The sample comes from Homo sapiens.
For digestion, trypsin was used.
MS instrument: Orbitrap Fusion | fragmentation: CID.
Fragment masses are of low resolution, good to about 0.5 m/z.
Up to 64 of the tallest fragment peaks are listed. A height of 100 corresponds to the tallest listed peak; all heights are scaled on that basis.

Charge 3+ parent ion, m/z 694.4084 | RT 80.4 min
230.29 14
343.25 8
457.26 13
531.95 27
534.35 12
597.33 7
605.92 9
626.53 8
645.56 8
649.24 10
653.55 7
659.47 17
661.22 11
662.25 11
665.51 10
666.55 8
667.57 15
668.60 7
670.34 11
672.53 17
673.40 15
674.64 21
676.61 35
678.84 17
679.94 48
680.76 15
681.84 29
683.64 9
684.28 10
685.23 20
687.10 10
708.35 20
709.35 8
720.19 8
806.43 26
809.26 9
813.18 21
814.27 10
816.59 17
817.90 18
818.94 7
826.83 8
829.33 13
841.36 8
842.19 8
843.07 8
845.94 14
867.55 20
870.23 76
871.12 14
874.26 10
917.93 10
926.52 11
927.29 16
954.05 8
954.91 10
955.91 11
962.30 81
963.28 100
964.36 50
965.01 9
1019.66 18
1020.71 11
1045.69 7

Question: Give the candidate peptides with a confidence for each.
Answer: (+229.16)-LGGPPGPTRPLTSSSAK(+229.16), 99%

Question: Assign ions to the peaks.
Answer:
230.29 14 ?
343.25 8 b1
457.26 13 b3
531.95 27 b9++
534.35 12 y3
597.33 7 ?
605.92 9 ?
626.53 8 ?
645.56 8 ?
649.24 10 ?
653.55 7 ?
659.47 17 ?
661.22 11 ?
662.25 11 ?
665.51 10 ?
666.55 8 ?
667.57 15 ?
668.60 7 ?
670.34 11 ?
672.53 17 ?
673.40 15 ?
674.64 21 ?
676.61 35 ?
678.84 17 ?
679.94 48 ?
680.76 15 ?
681.84 29 ?
683.64 9 ?
684.28 10 ?
685.23 20 ?
687.10 10 ?
708.35 20 y5 or b6
709.35 8 ?
720.19 8 ?
806.43 26 ?
809.26 9 y6
813.18 21 y14++
814.27 10 ?
816.59 17 ?
817.90 18 b15++
818.94 7 ?
826.83 8 ?
829.33 13 ?
841.36 8 y15++
842.19 8 ?
843.07 8 ?
845.94 14 ?
867.55 20 ?
870.23 76 y16++
871.12 14 ?
874.26 10 ?
917.93 10 ?
926.52 11 ?
927.29 16 ?
954.05 8 ?
954.91 10 ?
955.91 11 ?
962.30 81 ?
963.28 100 ?
964.36 50 ?
965.01 9 ?
1019.66 18 y8
1020.71 11 y8 isotope
1045.69 7 b9-NH3

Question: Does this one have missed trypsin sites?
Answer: The peptide contains none.